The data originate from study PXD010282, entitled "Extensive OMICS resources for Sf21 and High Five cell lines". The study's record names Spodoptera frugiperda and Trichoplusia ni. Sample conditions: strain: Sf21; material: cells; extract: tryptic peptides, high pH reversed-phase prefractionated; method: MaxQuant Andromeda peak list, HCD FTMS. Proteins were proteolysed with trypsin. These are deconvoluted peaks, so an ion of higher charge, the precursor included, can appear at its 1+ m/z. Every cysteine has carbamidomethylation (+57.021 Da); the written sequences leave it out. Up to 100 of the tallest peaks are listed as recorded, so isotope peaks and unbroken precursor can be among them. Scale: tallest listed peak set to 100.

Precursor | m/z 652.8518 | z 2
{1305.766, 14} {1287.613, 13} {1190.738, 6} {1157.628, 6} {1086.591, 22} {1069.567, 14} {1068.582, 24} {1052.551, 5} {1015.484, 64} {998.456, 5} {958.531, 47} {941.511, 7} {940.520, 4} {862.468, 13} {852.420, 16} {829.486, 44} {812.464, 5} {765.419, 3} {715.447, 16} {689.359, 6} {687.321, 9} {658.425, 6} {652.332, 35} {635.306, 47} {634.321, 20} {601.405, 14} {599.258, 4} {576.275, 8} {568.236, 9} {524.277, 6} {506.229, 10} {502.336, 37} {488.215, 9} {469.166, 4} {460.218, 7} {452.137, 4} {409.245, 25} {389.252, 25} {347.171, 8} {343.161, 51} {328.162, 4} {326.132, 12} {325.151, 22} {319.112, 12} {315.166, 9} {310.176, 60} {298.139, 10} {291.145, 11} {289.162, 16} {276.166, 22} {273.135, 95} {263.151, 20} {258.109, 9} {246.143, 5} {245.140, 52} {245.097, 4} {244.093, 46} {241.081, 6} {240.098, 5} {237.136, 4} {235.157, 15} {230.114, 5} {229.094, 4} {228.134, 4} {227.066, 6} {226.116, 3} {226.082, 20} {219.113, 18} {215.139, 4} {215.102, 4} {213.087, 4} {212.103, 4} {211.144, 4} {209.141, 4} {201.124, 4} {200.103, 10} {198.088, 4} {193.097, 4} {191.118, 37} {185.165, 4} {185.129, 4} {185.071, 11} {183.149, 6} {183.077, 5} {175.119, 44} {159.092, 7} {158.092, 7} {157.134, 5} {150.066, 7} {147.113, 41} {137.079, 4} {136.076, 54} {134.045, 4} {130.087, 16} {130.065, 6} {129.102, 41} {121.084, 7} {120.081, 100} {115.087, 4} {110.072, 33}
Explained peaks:
120.081 → immonium F
958.531 → y8
829.486 → y7
175.119 → y1
502.336 → y4
191.118 → a2
389.252 → y3
1068.582 → y9-H2O
1086.591 → y9
276.166 → y2
219.113 → b2
715.447 → y6
1069.567 → y9-NH3
601.405 → y5
347.171 → b3
121.084 → immonium F isotope
941.511 → y8-NH3
158.092 → y1-NH3
1157.628 → y10
812.464 → y7-NH3
328.162 → int. NNV
940.520 → y8-H2O
Possible identities:
* FAQENNVLLTR: high, 99%
PTMs: none | Bond coverage: 10 of 10 | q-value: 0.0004 | Neutral mass: 1303.689 Da | Order not shown by the fragments: none